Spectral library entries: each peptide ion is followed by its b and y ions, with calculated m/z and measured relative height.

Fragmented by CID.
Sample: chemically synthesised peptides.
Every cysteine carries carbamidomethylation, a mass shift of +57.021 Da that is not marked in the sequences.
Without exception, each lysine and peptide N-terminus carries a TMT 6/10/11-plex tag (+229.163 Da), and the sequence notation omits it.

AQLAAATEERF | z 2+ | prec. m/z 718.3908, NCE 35
301.207 25 b1
322.187 25 y2
429.266 50 b2
451.230 92 y3
504.261 17 y9(2+)
542.350 50 b3
580.273 17 y4
613.387 67 b4
635.851 100 b10(2+)
681.320 17 y5
684.424 58 b5
752.357 17 y6
755.461 42 b6
823.394 33 y7
856.509 33 b7
894.432 42 y8
985.552 92 b8
1007.516 33 y9
1114.594 33 b9
1135.574 33 y10

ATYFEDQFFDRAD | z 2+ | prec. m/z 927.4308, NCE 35
301.207 4 b1
361.183 16 y3
402.255 6 b2
476.210 4 y4
565.318 12 b3
623.278 4 y5
712.387 11 b4
770.347 6 y6
777.331 1 y12(2+)
825.393 33 b11(2+)
841.429 23 b5
860.912 34 b12(2+)
898.405 68 y7
956.456 100 b6
1013.432 12 y8
1084.515 15 b7
1142.475 5 y9
1231.583 12 b8
1289.543 8 y10
1378.652 8 b9
1452.607 9 y11
1493.679 22 b10
1553.654 6 y12

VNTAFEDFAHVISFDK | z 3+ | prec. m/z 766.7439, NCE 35
376.276 16 y1
491.303 8 y2
537.811 6 y7(2+)
544.329 2 b3
573.329 1 y8(2+)
615.366 6 b4
638.371 16 y3
646.864 7 y9(2+)
681.338 100 b10(2+)
704.377 4 y10(2+)
725.403 43 y4
730.872 79 b11(2+)
787.414 26 b12(2+)
830.930 10 b13(2+)
838.487 69 y5
842.433 1 y12(2+)
877.951 1 y13(2+)
891.477 4 b6
904.464 1 b14(2+)
937.556 19 y6
961.978 14 b15(2+)
985.497 3 y15(2+)
1006.504 18 b7
1074.615 4 y7
1153.573 4 b8
1224.610 29 b9

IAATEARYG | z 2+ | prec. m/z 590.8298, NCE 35
239.103 5 y2
343.254 20 b1
395.204 3 y3
414.291 15 b2
466.241 100 y4
471.782 42 b7(2+)
485.328 17 b3
553.314 25 b8(2+)
696.331 7 y6
715.419 87 b5
767.368 13 y7
786.456 12 b6
838.405 47 y8

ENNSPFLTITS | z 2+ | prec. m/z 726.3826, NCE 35
320.182 1 y3
421.229 3 y4
674.331 100 b4
778.435 4 y7
918.452 4 b6
1031.536 12 b7
1132.584 8 b8
1245.668 4 b9